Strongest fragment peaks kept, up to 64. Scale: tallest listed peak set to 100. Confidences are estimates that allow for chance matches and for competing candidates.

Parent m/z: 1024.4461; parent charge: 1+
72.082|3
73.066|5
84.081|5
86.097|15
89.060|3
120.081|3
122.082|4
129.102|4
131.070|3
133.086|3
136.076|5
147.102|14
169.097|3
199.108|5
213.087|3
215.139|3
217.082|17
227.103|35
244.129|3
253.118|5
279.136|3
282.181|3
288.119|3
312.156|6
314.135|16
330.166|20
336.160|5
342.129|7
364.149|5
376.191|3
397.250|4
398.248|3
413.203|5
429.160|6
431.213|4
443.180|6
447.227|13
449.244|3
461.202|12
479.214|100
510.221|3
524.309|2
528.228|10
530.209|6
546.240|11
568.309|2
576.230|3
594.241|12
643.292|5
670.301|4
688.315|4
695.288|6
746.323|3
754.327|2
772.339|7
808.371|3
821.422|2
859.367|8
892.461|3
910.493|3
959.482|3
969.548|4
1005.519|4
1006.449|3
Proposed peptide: SEITDPESF
Confidence: 99%
Molecular formula: C44H65N9O19; Mass error: -0.8 ppm; Matched intensity: 70%; From protein: E3 ubiquitin-protein ligase UBR4 (UBR4, Q5T4S7); Taxon: Homo sapiens
Peak annotations: 86.097 immonium L/I, 120.081 immonium F, 199.108 internal PE-CO, 213.087 internal DP, 215.139 internal IT, 217.082 b2, 227.103 internal PE, 253.118 y2, 314.135 internal TDP, 330.166 b3, 342.129 internal DPE, 364.149 y3-H2O, 413.203 b4-H2O, 429.160 internal DPES, 431.213 b4, 443.180 internal TDPE, 461.202 y4-H2O, 479.214 y4, 528.228 b5-H2O, 546.240 b5, 576.230 y5-H2O, 594.241 y5, 643.292 b6, 695.288 y6, 754.327 b7-H2O, 772.339 b7, 808.371 y7, 859.367 b8

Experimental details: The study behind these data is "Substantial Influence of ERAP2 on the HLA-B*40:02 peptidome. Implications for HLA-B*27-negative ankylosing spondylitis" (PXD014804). The sample was taken from Homo sapiens. Recorded for this sample: strain: HMy2.C1R transfected with HLA-B*40:02; material: B lymphoblastoid cells; extract: HLA class I-bound peptides (W6/32 immunoaffinity, acid elution). Enzyme field: none; sample not digested. MS/MS on Q Exactive, fragmentation by HCD.